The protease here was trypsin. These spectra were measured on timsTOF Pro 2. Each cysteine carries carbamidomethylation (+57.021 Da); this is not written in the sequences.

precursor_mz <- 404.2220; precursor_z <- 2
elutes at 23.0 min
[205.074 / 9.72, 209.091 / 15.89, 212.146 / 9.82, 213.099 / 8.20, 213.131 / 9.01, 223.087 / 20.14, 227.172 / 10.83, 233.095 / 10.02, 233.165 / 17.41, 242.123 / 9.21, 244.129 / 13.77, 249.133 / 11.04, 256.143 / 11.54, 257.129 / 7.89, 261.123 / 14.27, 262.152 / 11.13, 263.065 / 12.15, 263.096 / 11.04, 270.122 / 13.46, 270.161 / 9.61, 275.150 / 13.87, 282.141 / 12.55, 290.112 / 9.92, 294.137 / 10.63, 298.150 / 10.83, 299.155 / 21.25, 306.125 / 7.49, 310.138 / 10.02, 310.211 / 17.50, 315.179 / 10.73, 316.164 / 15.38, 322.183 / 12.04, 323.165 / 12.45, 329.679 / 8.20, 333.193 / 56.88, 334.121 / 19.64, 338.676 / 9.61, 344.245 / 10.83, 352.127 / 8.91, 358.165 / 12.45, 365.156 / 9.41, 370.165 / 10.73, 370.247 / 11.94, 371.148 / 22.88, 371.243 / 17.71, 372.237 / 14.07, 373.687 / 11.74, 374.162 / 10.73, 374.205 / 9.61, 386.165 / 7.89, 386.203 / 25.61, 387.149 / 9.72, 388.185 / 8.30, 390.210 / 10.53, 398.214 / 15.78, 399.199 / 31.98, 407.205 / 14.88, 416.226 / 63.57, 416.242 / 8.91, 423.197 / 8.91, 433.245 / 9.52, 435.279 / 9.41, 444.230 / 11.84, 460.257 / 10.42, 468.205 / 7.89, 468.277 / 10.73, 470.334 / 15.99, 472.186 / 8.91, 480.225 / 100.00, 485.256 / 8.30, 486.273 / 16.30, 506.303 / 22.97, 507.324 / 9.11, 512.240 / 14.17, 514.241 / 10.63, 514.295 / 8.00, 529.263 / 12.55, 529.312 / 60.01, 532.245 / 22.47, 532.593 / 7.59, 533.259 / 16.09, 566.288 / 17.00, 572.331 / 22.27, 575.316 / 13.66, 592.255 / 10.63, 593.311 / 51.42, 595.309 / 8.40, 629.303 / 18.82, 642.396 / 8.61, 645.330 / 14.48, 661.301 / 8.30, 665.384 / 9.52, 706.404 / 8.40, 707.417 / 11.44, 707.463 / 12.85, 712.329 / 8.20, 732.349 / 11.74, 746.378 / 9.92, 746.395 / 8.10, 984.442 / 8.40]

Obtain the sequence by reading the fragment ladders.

Precursor m/z = 404.2220, charge = 2+, neutral mass = 806.429 Da.

Series: y; read from: C-terminus; start: water plus a proton (19.018):
y2 262.152: +243.134 = possibly D + K, or R + S (order not shown)
y3 333.193: +71.041 = A
y4 480.225: +147.032 = M(+15.99)
y5 593.311: +113.086 = L/I
y6 706.404: +113.093 = L/I
Beyond the last y ion, up to the whole peptide (MH+): 101.03 = T

From these steps alone: TLLM(+15.99)A[243.134]. Each L may be isoleucine.

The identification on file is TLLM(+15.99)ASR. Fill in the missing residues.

SR weighs 243.133, for the gap of 243.134.
Total: 806.432 Da calculated, 806.429 Da from the precursor.

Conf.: near certain
Peak labels: y2 262.15; y3 333.19; y4 480.23; y5 593.31; y6 706.40; y3-H2O 315.18; y3-NH3 316.16; y4-CH4SO 416.23; y5-CH4SO 529.31; y6-CH4SO 642.40; b3-H2O 310.21